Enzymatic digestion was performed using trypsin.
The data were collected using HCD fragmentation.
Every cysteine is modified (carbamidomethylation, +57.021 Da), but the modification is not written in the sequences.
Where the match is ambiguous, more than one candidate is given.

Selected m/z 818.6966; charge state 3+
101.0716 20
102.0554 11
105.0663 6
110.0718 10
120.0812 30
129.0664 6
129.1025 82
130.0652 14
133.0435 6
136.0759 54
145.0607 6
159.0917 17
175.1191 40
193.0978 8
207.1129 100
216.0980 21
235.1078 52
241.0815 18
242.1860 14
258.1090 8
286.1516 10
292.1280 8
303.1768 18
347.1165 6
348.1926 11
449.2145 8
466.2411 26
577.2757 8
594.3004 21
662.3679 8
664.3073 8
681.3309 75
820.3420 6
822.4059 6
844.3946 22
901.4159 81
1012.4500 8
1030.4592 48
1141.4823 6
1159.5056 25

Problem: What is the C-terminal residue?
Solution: R = arginine.

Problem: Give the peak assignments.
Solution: 175.1191: y1; 303.1768: y2; 466.2411: y3; 594.3004: y4; 681.3309: y5; 844.3946: y6; 901.4159: y7; 1030.4592: y8; 1159.5056: y9; 235.1078: b2; 348.1926: b3; 662.3679: b5; 286.1516: y2-NH3; 449.2145: y3-NH3; 577.2757: y4-NH3; 664.3073: y5-NH3; 1012.4500: y8-H2O; 1141.4823: y9-H2O; 207.1129: a2; 145.0607: int(SG); 216.0980: int(SQ); 242.1860: int(IK); 258.1090: int(QE); 292.1280: int(QY); 347.1165: int(WC); 101.0716: immonium Q; 102.0554: immonium E; 120.0812: immonium F; 133.0435: immonium C(cam); 136.0759: immonium Y; 159.0917: immonium W

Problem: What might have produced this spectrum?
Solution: SFIKWCNSGSQEEGYSQYQR, 99%

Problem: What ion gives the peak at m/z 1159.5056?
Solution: m/z 1159.5056: y9, the last 9 residues (EEGYSQYQR), charge 1+.

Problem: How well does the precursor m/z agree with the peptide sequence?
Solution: Calculated m/z: 818.6975; error: -1.1 ppm.

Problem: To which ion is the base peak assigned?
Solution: At m/z 207.1129 the ion is a2, which denotes the first 2 residues (SF), charge 1+, minus CO.